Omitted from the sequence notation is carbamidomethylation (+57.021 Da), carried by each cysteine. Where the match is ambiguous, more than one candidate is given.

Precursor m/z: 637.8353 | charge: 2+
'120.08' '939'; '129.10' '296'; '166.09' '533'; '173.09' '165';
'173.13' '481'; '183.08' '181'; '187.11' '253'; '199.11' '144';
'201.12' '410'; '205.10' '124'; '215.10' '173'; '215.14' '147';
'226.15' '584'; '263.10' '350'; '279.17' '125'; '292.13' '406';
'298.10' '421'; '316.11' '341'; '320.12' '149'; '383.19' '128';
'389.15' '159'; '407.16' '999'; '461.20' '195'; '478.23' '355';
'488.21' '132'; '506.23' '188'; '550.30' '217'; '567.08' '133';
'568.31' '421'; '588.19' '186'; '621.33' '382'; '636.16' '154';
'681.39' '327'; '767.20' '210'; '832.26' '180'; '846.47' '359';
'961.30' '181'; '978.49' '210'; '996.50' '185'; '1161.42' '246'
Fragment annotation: 166.09 is y1, 279.17 is y2, 621.33 is y6, 846.47 is y8, 316.11 is b3, 996.50 is b10, 183.08 is b2-H2O, 298.10 is b3-H2O, 978.49 is b10-H2O, 173.09 is a2, 568.31 is internal PKPASS, 120.08 is imm. F
Interpretation: EADLPKPASSLF, fairly confident
PTMs: none
Chemical formula: C58H91N13O19
Calculated monoisotopic mass: 1273.6554 Da
Error: +0.5 ppm
Bonds covered: 5 of 11
Protein: Nuclear pore complex protein npp-16 (npp-16, Q7K6X4)
Residues: 274-285
Observed mass: 1273.656 Da
Residues whose order the peaks leave open: E1-D3, P5-K6, P7-S10

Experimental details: Biological source: Caenorhabditis elegans. Conditions of this sample: strain: syp-4::ha(ie29); gfp::cosa-1(meIs8); genotype: HA-tagged SYP-4, GFP-tagged COSA-1; material: meiotic nuclei from germline; time: young adult (48 hours after L1); medium: peptone-enriched nematode growth medium with E. coli OP50; treatment: bait: anti-HA antibody (SYP-4::HA); extract: anti-HA immunoprecipitation, in-gel digestion. Cleaved with chymotrypsin.